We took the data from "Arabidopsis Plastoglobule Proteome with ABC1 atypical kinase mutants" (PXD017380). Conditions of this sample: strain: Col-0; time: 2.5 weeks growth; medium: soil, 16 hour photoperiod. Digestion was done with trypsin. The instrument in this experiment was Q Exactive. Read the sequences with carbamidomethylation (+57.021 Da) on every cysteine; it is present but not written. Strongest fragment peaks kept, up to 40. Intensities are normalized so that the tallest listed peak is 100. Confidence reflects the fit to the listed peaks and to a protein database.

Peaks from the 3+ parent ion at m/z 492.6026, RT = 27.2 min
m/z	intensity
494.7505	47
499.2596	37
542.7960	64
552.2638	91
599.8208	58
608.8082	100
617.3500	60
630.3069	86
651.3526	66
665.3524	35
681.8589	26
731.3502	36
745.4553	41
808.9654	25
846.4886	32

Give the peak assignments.
617.3500 [y5], 745.4553 [y6 +K], 846.4886 [y7 +T], 499.2596 [b5], 630.3069 [b6 +M], 731.3502 [b7 +T], 494.7505 [b9^2 +KE], 552.2638 [b10^2 +D], 608.8082 [b11^2 +L], 665.3524 [b12^2 +I]

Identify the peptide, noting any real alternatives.
DRGIGMTKEDLIK (confident)

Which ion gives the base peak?
Peak m/z 608.8082 -> b11^2: the first 11 residues (DRGIGMTKEDL), charge 2+.

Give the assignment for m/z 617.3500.
m/z 617.3500, ion y5, the last 5 residues (EDLIK), charge 1+.

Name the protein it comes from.
Endoplasmin homolog (HSP90-7, Q9STX5), residues 154 to 166 (shared; other genes: 3).

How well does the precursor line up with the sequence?
Theoretical m/z = 492.6011, thus error = +3.1 ppm.